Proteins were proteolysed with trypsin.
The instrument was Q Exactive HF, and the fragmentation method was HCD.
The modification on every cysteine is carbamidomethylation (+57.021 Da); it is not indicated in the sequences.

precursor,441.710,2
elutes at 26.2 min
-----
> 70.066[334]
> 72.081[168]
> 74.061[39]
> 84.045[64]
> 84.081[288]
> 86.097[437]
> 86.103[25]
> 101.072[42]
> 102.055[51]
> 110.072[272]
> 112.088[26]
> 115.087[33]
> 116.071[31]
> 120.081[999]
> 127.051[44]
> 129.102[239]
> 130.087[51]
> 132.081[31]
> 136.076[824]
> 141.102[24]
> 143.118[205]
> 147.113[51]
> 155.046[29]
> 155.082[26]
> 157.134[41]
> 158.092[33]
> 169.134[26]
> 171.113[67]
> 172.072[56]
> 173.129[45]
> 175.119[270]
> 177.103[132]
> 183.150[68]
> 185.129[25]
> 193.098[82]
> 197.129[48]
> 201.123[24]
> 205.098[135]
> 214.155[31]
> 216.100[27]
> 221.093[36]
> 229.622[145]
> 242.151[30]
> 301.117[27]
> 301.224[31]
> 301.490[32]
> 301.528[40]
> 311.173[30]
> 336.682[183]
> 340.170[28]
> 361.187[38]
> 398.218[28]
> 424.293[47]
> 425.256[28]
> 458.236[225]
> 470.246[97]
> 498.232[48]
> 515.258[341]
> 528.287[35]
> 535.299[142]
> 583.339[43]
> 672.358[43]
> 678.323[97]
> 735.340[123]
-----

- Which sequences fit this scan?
  FGYGPGER (almost certain)

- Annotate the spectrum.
  70.066  Imm-P
84.045  Imm-E-H2O
102.055  Imm-E
112.088  Imm-R-NH3
120.081  Imm-F
136.076  Imm-Y
155.082  int(GP)
158.092  y(1)-NH3
175.119  y(1)
177.103  a(2)
193.098  int(GY-CO)
205.098  b(2)
221.093  int(GY)
229.622  y(4)++
340.170  a(3)
361.187  y(3)
458.236  y(4)
498.232  y(5)-NH3
515.258  y(5)
678.323  y(6)
735.340  y(7)

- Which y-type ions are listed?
  y1, y3, y4, y5, y6 and y7.

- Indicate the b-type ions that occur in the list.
  b2.